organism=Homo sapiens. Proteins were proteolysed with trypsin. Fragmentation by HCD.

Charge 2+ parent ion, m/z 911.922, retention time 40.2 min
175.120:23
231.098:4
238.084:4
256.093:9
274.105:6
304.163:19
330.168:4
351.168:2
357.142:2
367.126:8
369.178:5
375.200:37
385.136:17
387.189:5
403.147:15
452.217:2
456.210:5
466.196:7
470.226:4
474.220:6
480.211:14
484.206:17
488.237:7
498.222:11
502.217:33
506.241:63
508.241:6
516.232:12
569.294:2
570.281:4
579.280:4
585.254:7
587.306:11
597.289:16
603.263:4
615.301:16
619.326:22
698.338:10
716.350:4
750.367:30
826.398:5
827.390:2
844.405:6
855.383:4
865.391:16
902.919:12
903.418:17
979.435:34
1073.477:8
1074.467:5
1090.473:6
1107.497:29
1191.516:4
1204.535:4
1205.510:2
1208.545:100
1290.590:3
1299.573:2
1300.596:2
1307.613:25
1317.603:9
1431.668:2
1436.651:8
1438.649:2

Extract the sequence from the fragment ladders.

At charge 2+, a precursor m/z of 911.922 gives a neutral mass of 1821.829 Da.

y series, C-terminal residue first, counted from water plus a proton (19.018):
y1 175.120: +156.102 = R
y2 304.163: +129.043 = E
y3 375.200: +71.037 = A
y4 506.241: +131.041 = M
y5 619.326: +113.085 = L/I
y6 750.367: +131.041 = M
y7 865.391: +115.024 = D
y8 979.435: +114.044 = N
y9 1107.497: +128.062 = Q
y10 1208.545: +101.048 = T
y11 1307.613: +99.068 = V
y12 1436.651: +129.038 = E
Difference between MH+ and the last y ion: 386.19 = an unassigned stretch

Take a proton (1.007) as the start and read the b series from the N-terminus:
b 387.189: +386.182 = an unassigned stretch
b 516.232: +129.043 = E
b 615.301: +99.069 = V
b 716.350: +101.049 = T
b 844.405: +128.055 = Q
b 1073.477: +229.072 = perhaps D + N (order unknown)
b 1317.603: +244.126 = perhaps F + P, or L/I + M (order unknown)

Partial sequence: <gap 386.182>EVTQNDMLMAER. L is written for L/I.

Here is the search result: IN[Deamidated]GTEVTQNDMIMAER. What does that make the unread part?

386.182 = IN[Deamidated]GT (calculated 386.180)
The whole peptide comes to 1821.824 Da, against 1821.829 measured.

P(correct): 0.99
Peak identities: y10 (1208.545), y4 (506.241), y3 (375.200), y8 (979.435), y6 (750.367), y9 (1107.497), y11 (1307.613), y1 (175.120), y5 (619.326), y2 (304.163), prec-NH3++ (903.418), y7 (865.391), b6 (615.301), b6-H2O (597.289), int(N[Deamidated]GTE) (403.147), b5 (516.232), prec-H2O++ (902.919), b5-H2O (498.222), a6 (587.306), b7-H2O (698.338), b12 (1317.603), int(N[Deamidated]GT-H2O) (256.093), y12 (1436.651), b10 (1073.477), a5 (488.237), int(N[Deamidated]GT) (274.105), y9-NH3 (1090.473), b8 (844.405), b4-H2O (369.178), b8-H2O (826.398), b4 (387.189), y10-NH3 (1191.516), y15++ (855.383), int(TEV) (330.168), int(TE) (231.098), b7 (716.350), y11-NH3 (1290.590)